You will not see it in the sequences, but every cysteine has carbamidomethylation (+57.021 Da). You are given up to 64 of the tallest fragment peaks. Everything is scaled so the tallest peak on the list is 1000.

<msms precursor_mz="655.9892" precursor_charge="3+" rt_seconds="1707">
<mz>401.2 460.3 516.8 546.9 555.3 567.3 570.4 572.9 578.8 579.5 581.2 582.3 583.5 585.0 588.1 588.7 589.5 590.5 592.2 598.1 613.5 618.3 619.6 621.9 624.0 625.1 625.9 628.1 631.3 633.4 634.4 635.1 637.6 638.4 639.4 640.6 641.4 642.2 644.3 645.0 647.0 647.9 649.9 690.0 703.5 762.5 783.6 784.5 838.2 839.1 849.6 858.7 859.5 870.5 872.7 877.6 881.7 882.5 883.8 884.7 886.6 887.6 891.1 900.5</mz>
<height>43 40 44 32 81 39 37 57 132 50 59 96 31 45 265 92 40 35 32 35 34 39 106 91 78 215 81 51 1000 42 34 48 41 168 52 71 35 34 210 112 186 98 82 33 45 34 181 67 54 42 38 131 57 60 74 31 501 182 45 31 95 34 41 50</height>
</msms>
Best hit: GHSITHLGTKPFECPVEG
ID confidence: 90%
Mods: only the fixed ones; Formula: C86H132N24O27S; Calculated mass: 1964.9414 Da; Mass error: +2.2 ppm; Explained intensity: 38%; Observed mass: 1964.946 Da; Cleavage: one end was not made by the enzyme
Interpreted peaks: 401.2 -> y4; 555.3 -> b15(3+); 582.3 -> y10(2+); 588.1 -> b16(3+); 631.3 -> b17(3+); 633.4 -> b6; 783.6 -> b14(2+); 881.7 -> b16(2+); 886.6 -> y16(2+)

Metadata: Sample details: run type: standard; material: synthetic tryptic peptide pool. Instrument: Orbitrap Fusion ETD; fragmentation: CID. MS2 resolution: low (0.5 m/z tolerance). Material: synthetic peptides.